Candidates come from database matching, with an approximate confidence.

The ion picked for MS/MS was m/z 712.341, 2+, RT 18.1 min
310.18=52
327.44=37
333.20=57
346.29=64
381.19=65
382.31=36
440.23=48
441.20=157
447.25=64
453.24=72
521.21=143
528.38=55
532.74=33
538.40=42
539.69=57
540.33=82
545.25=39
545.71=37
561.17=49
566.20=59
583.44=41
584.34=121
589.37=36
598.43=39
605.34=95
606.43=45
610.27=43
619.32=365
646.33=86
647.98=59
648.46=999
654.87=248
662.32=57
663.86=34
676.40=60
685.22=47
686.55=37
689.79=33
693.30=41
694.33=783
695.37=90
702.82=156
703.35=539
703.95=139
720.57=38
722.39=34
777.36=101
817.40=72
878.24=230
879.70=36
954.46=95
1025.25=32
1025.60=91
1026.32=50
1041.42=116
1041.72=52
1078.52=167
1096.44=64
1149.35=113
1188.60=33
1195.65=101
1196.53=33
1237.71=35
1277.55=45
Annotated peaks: 346.29 -> y3 +AQK, 817.40 -> y7, 954.46 -> y8 +H, 1041.42 -> y9 +S, 521.21 -> y9(2+), 1237.71 -> y11 +PV, 619.32 -> y11(2+), 654.87 -> y12(2+) +A, 722.39 -> b7, 1078.52 -> b10 +EQV, 1149.35 -> b11 +A, 1277.55 -> b12 +Q, 589.37 -> b6-H2O, 694.33 -> a7, 703.35 -> prec-H2O(2+)
Peptide matches:
* DAPVSHDEQVAQK (prob. 99%)
Modified residues: none; Monoisotopic mass: 1422.6739 Da; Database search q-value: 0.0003; Organism: Prymnesium parvum; Neutral mass: 1422.667 Da

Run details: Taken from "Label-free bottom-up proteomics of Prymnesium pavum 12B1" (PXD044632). The sample was taken from Prymnesium parvum. Sample conditions: strain: 12B1; material: lyophilized cell pellet; extract: tryptic peptides (urea/SDS lysate). The digest was prepared with trypsin. Fragmentation: CID; instrument: Orbitrap Fusion. Fragment masses are of low resolution, good to about 0.5 m/z.